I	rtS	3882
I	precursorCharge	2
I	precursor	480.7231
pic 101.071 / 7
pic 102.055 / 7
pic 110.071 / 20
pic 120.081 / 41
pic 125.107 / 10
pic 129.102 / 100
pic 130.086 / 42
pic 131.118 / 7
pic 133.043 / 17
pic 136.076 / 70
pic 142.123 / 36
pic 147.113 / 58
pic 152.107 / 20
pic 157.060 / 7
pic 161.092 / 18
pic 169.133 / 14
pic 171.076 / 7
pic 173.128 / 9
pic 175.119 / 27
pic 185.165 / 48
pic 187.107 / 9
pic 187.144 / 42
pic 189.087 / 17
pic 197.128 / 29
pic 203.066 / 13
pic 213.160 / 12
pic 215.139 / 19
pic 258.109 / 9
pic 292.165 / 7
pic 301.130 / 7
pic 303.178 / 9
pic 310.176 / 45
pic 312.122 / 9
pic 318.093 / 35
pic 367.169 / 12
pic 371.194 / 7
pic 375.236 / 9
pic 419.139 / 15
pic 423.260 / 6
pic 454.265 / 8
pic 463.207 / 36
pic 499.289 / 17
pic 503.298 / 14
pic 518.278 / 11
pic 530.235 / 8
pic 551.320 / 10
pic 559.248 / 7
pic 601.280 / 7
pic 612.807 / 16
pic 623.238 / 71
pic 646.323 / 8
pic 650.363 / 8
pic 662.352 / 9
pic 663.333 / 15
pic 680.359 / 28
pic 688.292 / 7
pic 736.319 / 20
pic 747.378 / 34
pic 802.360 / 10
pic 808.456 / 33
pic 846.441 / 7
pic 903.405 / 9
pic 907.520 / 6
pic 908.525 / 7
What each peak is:
175.12	y1
303.18	y2
463.21	y3
623.24	y4
312.12	y4++
736.32	y5
197.13	a2
101.07	imm Q
133.04	imm C(cam)
Candidates:
  (pyro)-QILC(cam)C(cam)QR [99%]
Modified residues: cyclisation to pyroglutamate on the N-terminus, carbamidomethylation on C4 and carbamidomethylation on C5 | Formula: C38H65N13O12S2 | Calculated monoisotopic mass: 959.4317 Da | Intensity explained: 18% | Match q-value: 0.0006 | Organism: Mus musculus | Observed mass: 959.432 Da | Stretches of unproven order: Q1-I2
Probably mixed in: LTSDDVKEQIYK/3 at m/z 480.25, with y1 147.11, b2 215.14, y2 310.18, y3 423.26, y4 551.32, y5 680.36, y6 808.46, y7 907.52

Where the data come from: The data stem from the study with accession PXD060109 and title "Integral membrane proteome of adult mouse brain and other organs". Taxonomy: Mus musculus. Sample details: genotype: wild type; material: spleen; extract: integral membrane fraction (carbonate-extracted); time: adult. Enzyme used for proteolysis: trypsin.